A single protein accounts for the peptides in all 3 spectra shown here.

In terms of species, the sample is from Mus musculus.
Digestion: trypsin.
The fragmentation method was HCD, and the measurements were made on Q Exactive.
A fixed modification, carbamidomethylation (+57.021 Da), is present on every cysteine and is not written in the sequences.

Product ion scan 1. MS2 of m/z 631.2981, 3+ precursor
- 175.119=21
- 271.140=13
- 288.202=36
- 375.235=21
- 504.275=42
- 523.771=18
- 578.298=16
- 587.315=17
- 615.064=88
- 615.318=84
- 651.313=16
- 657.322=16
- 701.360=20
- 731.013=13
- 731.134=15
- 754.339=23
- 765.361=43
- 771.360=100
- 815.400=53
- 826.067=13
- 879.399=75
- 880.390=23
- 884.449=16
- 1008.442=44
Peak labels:
175.119 y1
288.202 y2
375.235 y3
504.275 y4
587.315 y5-64
651.313 y5
657.322 b5
701.360 y6-64
754.339 b6-17
765.361 y6
771.360 b6
815.400 y7-64
879.399 y7
884.449 b7
1008.442 y8
Candidate: LK(+114.04)DGENLENNM(+15.99)ESLR
Est. probability: 0.99
Runners-up: none found

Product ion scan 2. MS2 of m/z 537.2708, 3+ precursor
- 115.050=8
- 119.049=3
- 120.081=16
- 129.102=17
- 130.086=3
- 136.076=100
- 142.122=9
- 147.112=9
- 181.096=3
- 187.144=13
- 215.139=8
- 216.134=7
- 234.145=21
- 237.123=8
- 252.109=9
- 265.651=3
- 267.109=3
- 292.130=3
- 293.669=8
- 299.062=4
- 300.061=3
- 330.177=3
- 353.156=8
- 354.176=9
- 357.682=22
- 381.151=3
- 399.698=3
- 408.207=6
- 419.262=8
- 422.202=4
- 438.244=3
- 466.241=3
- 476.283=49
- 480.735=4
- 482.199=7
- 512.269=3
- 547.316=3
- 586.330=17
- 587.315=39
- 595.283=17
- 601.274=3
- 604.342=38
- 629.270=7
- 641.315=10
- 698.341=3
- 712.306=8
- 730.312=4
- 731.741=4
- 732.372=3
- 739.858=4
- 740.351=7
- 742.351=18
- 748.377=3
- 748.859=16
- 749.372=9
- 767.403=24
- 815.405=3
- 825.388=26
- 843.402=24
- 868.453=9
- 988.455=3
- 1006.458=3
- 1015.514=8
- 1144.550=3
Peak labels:
120.081 imm F
129.102 y1-18
130.086 y1-17
136.076 imm Y
147.112 y1
187.144 a2
215.139 b2
216.134 y2-18
234.145 y2
252.109 int. NH
267.109 int. HE
292.130 int. YQ
293.669 y4-18^2
330.177 int. K(+114.04)S
353.156 int. TNH
381.151 int. NHE
422.202 b7^2
438.244 a4
466.241 b4
476.283 y3
482.199 int. TNHE
586.330 y4-18
587.315 y4-17
595.283 b5
604.342 y4
641.315 y9^2
698.341 y10^2
739.858 y11-18^2
740.351 y11-17^2
742.351 b6
748.859 y11^2
767.403 y5
815.405 a7
825.388 b7-18
843.402 b7
868.453 y6
988.455 b8-18
1006.458 b8
1015.514 y7
1144.550 y8
Candidate: LTNHEFTYQK(+114.04)SK
Est. probability: 0.99
Runners-up: none found

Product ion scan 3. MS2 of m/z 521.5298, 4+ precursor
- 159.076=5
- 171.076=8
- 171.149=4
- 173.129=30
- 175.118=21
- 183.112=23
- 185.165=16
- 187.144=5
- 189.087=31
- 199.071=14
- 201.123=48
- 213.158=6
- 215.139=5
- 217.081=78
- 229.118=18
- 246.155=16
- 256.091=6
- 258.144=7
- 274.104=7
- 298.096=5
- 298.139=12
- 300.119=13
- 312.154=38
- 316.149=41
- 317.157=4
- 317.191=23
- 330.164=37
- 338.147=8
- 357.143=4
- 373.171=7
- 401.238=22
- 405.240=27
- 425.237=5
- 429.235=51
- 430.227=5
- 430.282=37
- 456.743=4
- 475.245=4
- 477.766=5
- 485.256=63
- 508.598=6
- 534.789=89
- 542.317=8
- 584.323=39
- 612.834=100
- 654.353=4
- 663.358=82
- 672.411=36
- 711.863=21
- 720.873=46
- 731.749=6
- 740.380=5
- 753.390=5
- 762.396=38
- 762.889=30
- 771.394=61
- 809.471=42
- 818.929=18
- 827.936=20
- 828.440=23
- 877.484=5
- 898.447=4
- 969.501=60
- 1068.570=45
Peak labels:
159.076 int. TG
173.129 a2
175.118 y1
183.112 b2-18
185.165 int. VI-28
187.144 int. IT-28
189.087 int. SE-28
199.071 int. SE-18
201.123 b2
213.158 int. VI
215.139 int. IT
217.081 int. SE
229.118 int. EV
246.155 y2
256.091 int. DTG-18
258.144 int. TGV
274.104 int. DTG
298.096 int. CH
298.139 int. SEV-18
312.154 b3-18
316.149 int. SEV
317.191 y3
330.164 b3
373.171 int. DTGV
401.238 a4
405.240 y6^2
429.235 b4
485.256 y7^2
534.789 y8^2
542.317 b5
584.323 y9^2
612.834 y10^2
654.353 y11-18^2
663.358 y11^2
672.411 y5
711.863 y12-18^2
720.873 y12^2
740.380 b7-18
762.396 y13-18^2
771.394 y13^2
809.471 y6
818.929 y14-18^2
827.936 y14^2
828.440 y14^2 isotope
898.447 b9-18
969.501 y7
1068.570 y8
Candidate: LSEVITDTGVVCHK(+114.04)LAAR
Est. probability: 0.99
Runners-up: none found

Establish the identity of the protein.
Ras GTPase-activating protein 3 (Rasa3, Q60790).

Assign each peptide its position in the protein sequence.
LSEVITDTGVVCHKLAAR (133-150), LKDGENLENNMESLR (417-431), LTNHEFTYQKSK (605-616).

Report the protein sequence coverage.
5% of the protein: 45 of 834 residues.